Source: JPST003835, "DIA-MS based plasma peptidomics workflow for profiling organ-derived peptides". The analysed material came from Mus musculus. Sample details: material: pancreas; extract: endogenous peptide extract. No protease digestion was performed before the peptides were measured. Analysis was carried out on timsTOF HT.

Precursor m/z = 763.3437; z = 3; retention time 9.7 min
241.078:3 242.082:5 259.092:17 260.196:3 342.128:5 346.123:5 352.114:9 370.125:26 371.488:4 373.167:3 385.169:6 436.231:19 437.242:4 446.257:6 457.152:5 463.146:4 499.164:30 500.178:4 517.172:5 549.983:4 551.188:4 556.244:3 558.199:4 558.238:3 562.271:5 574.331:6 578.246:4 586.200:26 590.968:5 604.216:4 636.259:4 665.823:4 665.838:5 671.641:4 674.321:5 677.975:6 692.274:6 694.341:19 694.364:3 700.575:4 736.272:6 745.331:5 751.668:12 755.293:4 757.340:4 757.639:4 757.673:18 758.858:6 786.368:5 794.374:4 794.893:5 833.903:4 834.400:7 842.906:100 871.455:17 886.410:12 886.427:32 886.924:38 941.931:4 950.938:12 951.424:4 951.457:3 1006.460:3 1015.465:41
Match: EEEESPAEGSKDEPAEQGELK
Reliability: almost certain, 99%
Competing matches: nothing close
Modified residues: none | Formula: C93H146N24O43 | Calculated mass: 2286.9976 Da | Mass error: +5.1 ppm | Source protein: Hypoxia up-regulated protein 1 (Hyou1, Q9JKR6)
Fragment assignments:
m/z 260.196: y2
m/z 446.257: y4
m/z 574.331: y5
m/z 871.455: y8
m/z 436.231: y8^2
m/z 665.823: y12^2
m/z 694.341: y13^2
m/z 758.858: y14^2
m/z 794.374: y15^2
m/z 842.906: y16^2
m/z 886.427: y17^2
m/z 950.938: y18^2
m/z 1015.465: y19^2
m/z 259.092: b2
m/z 517.172: b4
m/z 604.216: b5
m/z 833.903: y16-H2O^2
m/z 834.400: y16-NH3^2
m/z 941.931: y18-H2O^2
m/z 1006.460: y19-H2O^2
m/z 241.078: b2-H2O
m/z 370.125: b3-H2O
m/z 499.164: b4-H2O
m/z 586.200: b5-H2O
m/z 578.246: b11-H2O^2
m/z 636.259: b12-NH3^2
m/z 757.340: p-H2O^3
m/z 757.673: p-NH3^3
m/z 342.128: internal DEP
m/z 346.123: internal EES
m/z 385.169: internal ESPA
m/z 886.924: y17^2 13C